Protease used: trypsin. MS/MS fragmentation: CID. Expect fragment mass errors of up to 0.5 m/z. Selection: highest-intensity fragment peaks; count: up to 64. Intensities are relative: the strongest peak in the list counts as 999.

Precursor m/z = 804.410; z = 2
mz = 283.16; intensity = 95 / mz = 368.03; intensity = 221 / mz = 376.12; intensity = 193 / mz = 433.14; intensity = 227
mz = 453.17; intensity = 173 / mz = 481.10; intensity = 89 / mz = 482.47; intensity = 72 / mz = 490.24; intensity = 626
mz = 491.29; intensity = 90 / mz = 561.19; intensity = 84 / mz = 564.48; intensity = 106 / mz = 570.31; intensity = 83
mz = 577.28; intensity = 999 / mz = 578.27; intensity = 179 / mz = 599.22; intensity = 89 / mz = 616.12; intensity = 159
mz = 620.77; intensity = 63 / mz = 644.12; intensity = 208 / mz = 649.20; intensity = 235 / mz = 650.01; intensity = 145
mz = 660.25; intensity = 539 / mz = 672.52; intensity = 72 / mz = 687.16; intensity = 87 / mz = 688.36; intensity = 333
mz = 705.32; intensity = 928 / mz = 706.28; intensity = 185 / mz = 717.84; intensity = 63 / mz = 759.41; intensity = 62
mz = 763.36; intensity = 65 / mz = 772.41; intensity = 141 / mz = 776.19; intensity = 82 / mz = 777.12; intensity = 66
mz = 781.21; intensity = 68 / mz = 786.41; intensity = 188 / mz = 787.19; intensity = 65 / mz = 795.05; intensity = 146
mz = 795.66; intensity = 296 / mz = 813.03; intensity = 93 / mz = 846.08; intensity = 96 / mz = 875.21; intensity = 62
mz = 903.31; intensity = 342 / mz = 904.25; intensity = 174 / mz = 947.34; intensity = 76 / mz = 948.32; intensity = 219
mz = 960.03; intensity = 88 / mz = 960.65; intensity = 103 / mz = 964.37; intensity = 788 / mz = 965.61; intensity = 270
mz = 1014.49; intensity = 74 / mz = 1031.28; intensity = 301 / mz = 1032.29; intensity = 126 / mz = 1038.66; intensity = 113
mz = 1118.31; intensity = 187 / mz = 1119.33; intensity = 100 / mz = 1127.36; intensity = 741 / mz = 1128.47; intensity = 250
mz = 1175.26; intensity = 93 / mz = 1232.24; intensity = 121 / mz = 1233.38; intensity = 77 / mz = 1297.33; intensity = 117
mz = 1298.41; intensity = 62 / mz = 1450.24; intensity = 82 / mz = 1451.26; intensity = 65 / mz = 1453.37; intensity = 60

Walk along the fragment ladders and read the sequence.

The 2+ precursor ion, m/z 804.410, has neutral mass 1606.805 Da.

The y series is read from the C-terminus and starts from water plus a proton (19.018):
y1 376.12: +357.10 = K(+229.16)
y2 433.14: +57.02 = G
y3 490.24: +57.10 = G
y4 577.28: +87.04 = S
y5 705.32: +128.04 = Q
y7 964.37: +259.05 = tentatively C(+57.02) + V, or M + Q, order unknown
y8 1127.36: +162.99 = Y
y10 1297.33: +169.97 = tentatively A + V, or G + L/I, order unknown
Gap from the last y ion to MH+: 310.48 = tentatively F + Y, or M(+15.99) + Y, order unknown

b series from the N-terminal end, starting value H+ (1.007):
b? 368.03: +367.02 = a gap that this step does not resolve
b? 481.10: +113.07 = L/I
b? 644.12: +163.02 = Y
b? 903.31: +259.19 = tentatively C(+57.02) + V, or M + Q, order unknown
b? 1031.28: +127.97 = Q
b? 1118.31: +87.03 = S
b? 1175.26: +56.95 = G
b? 1232.24: +56.98 = G
Last b ion to MH+ minus water: 357.56 = K(+229.16)

Given the precursor mass, the b ion at 368.03 and the y ion at 1297.33 break bonds that are 56.54 apart: G

What the steps support is [310.48]GLY[259.19]QSGGK[TMT6plex]; they leave the rest open. I and L are not distinguished.

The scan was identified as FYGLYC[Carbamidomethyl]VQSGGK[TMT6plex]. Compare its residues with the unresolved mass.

310.48 = FY (calculated 310.132)
259.19 = C[Carbamidomethyl]V (calculated 259.099)
Its calculated mass is 1606.802 Da, and the precursor gives 1606.805.

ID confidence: almost certain, 99%
Fragment assignments:
- y1, 376.12
- y2, 433.14
- y3, 490.24
- y4, 577.28
- y5, 705.32
- y7, 964.37
- y8, 1127.36
- y8^2+, 564.48
- y9^2+, 620.77
- y10, 1297.33
- y10^2+, 649.20
- b3, 368.03
- b4, 481.10
- b5, 644.12
- b7, 903.31
- b8, 1031.28
- b9, 1118.31
- b10, 1175.26
- b11, 1232.24
- y7-NH3, 947.34
- b8-NH3, 1014.49
- a2, 283.16
- a4, 453.17
- a5, 616.12
- a6, 776.19
- a7, 875.21
- y6-H2O or b6-H2O, 786.41
- y3 isotope, 491.29
- y4 isotope, 578.27
- y5 isotope, 706.28
- b7 isotope, 904.25
- b8 isotope, 1032.29
- b9 isotope, 1119.33
- y8 isotope, 1128.47
- b11 isotope, 1233.38
- y10 isotope, 1298.41